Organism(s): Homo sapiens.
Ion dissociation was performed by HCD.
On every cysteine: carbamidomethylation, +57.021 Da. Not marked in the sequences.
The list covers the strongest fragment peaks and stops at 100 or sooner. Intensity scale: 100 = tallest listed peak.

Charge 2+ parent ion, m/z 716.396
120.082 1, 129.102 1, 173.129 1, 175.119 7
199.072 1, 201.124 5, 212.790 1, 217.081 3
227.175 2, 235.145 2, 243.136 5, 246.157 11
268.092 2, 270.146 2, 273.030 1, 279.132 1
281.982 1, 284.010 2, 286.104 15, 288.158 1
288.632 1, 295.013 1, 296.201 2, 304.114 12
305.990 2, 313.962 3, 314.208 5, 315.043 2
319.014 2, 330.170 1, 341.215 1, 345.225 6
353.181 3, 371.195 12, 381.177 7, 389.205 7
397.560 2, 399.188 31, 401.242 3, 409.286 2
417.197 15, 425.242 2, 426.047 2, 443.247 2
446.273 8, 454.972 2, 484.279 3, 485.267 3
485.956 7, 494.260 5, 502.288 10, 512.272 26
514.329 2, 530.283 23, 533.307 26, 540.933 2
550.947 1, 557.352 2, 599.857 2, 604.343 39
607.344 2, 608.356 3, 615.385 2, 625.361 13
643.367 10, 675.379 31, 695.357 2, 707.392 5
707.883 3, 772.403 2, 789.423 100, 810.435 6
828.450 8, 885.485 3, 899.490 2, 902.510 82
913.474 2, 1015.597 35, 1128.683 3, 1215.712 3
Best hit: ESSLLLNAASTVAR - confident
Mods: none | Chemical formula: C60H106N18O22 | Monoisotopic mass: 1430.7729 Da | Backbone bonds with an ion: 12 of 13 | Protein: Rho-related BTB domain-containing protein 3 (RHOBTB3, O94955) | Species: Homo sapiens | Neutral mass: 1430.777 Da | Order not fixed by the main ion series: E1-S2
Fragment annotation: 789.423 (y8), 902.510 (y9), 604.343 (y6), 1015.597 (y10), 399.188 (b4-H2O), 675.379 (y7), 533.307 (y5), 512.272 (b5-H2O), 530.283 (b5), 417.197 (b4), 286.104 (b3-H2O), 625.361 (b6-H2O), 304.114 (b3), 246.157 (y2), 643.367 (b6), 502.288 (a5), 446.273 (y4), 828.450 (b8), 389.205 (a4), 175.119 (y1), 345.225 (y3), 810.435 (b8-H2O), 201.124 (int(SL)), 707.392 (parent-H2O^2), 314.208 (int(SLL)), 217.081 (b2), 885.485 (y9-NH3), 707.883 (parent-NH3^2), 1128.683 (y11), 1215.712 (y12), 401.242 (int(SSLL)), 608.356 (y12^2), 270.146 (int(SSL-H2O)), 227.175 (int(LL)), 772.403 (y8-NH3), 899.490 (b9), 443.247 (y9-NH3^2), 288.158 (int(SSL)), 199.072 (b2-H2O), 173.129 (int(SL-CO))